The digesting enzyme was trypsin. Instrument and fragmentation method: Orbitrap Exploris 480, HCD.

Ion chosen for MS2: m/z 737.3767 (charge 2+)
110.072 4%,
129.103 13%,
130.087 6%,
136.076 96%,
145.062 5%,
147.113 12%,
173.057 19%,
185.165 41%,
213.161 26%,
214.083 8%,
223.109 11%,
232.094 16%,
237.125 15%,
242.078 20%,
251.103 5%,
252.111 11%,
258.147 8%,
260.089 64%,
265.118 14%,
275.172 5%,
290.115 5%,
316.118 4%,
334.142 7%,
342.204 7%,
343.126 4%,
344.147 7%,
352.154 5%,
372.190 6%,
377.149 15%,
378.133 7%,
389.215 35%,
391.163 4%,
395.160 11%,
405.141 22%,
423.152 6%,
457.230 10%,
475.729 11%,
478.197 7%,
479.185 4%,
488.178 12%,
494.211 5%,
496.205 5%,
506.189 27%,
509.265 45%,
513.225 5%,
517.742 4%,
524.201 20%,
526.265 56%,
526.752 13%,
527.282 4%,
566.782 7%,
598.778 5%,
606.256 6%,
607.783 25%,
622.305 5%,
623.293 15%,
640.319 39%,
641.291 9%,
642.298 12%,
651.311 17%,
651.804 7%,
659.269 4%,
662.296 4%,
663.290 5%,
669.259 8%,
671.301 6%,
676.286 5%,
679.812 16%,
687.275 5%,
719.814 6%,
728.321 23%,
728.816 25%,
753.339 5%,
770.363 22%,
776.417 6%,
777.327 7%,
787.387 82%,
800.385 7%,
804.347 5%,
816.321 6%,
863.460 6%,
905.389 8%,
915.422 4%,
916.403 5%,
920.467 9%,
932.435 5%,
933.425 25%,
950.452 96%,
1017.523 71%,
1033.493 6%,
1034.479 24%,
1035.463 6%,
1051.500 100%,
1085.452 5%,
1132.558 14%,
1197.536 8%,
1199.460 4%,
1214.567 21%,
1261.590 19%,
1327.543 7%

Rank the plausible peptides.
1) LVEDPGSSTEQIAK, confident

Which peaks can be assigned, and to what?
[(129.103, "y1-18"), (130.087, "y1-17"), (147.113, "y1"), (185.165, "a2"), (213.161, "b2"), (342.204, "b3"), (457.230, "b4"), (509.265, "y10(2+)"), (566.782, "y11(2+)"), (622.305, "y12-18(2+)"), (776.417, "y7"), (863.460, "y8"), (920.467, "y9"), (1017.523, "y10"), (1132.558, "y11"), (1261.590, "y12")]
Probably mixed in: DGSYTYFNHNQK (2+, m/z 737.33): b2 173.057, b3 260.089, y2 275.172, y3 389.215, b4 423.152, b5 524.201, y5 640.319, y6 787.387, y7 950.452, y8 1051.500, y9 1214.567, b11 1327.543